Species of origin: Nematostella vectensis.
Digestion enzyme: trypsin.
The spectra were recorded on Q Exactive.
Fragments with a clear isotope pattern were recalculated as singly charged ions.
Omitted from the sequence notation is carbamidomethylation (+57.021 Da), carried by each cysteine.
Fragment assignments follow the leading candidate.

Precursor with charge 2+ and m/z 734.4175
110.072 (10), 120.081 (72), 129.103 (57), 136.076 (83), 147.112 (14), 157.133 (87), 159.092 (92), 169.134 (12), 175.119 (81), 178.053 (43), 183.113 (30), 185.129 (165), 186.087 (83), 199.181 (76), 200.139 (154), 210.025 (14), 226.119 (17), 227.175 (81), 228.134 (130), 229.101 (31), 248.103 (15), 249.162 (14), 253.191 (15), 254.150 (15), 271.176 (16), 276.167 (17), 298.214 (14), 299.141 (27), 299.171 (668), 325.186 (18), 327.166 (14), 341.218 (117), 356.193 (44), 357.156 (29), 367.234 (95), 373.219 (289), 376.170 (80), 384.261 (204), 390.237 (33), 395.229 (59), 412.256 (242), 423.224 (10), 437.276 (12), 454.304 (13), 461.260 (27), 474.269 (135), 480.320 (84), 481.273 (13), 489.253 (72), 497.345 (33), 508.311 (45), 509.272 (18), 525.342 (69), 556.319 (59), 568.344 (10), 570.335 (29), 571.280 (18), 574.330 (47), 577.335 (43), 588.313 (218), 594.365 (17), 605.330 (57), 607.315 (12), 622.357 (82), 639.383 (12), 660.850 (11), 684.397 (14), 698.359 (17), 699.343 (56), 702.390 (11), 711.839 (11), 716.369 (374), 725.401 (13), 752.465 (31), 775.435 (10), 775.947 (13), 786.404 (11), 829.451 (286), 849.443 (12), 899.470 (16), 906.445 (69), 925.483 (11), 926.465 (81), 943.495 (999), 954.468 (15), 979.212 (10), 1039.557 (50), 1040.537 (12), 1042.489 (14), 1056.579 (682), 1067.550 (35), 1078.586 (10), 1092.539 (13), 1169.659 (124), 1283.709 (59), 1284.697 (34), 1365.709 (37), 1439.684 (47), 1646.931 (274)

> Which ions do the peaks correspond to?
175.119  y1 +R
276.167  y2 +T
373.219  y3 +P
474.269  y4 +T
588.313  y5 +N
716.369  y6 +Q
829.451  y7 +L
943.495  y8 +N
1056.579  y9 +L
1169.659  y10 +L
1283.709  y11 +N
185.129  b2 +LA
299.171  b3 +N
412.256  b4 +L
525.342  b5 +L
639.383  b6 +N
752.465  b7 +L
356.193  y3-NH3
571.280  y5-NH3
698.359  y6-H2O
699.343  y6-NH3
925.483  y8-H2O
926.465  y8-NH3
1039.557  y9-NH3
395.229  b4-NH3
508.311  b5-NH3
622.357  b6-NH3
1078.586  b10-NH3
157.133  a2
271.176  a3
384.261  a4
497.345  a5
186.087  internal AN
199.181  internal LL-CO
200.139  internal NL-CO
227.175  internal LL
228.134  internal NL
341.218  internal NLL
454.304  internal LLNL

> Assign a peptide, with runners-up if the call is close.
LANLLNLQNTPTR, very high, 99%